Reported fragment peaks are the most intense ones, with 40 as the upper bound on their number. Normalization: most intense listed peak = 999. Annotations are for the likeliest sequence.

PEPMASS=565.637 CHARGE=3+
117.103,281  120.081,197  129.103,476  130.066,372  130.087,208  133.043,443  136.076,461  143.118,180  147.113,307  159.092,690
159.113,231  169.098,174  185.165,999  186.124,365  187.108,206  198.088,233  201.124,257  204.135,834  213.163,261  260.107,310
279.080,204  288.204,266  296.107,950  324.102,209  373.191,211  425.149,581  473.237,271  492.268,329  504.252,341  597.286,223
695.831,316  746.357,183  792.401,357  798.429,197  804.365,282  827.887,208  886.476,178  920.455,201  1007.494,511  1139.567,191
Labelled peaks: y(1)-H2O+ 129.103, y(1)-NH3+ 130.087, imm(Y) 136.076, y(1)+ 147.113, a(2)+ 159.113, b(2)-H2O+ 169.098, b(2)+ 187.108, y(2)-NH3+ 201.124, b(9)-NH3++ 492.268, y(14)++ 798.429, y(10)+ 1139.567
Shortlist:
#1 VSAIK(+57.02)TTIENAYEAK (0.25)
#2 VSAIKTTIE(+57.02)NAYEAK (0.05)
The site of the modification is ambiguous.
Precursor neutral mass: 1693.889 Da

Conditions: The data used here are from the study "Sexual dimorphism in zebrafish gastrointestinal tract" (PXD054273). The sample originates from Danio rerio. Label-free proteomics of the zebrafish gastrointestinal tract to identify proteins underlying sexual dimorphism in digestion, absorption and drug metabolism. Recorded for this sample: material: gastrointestinal tract. Digestion: trypsin. Acquisition details: instrument Q Exactive HF, fragmentation HCD.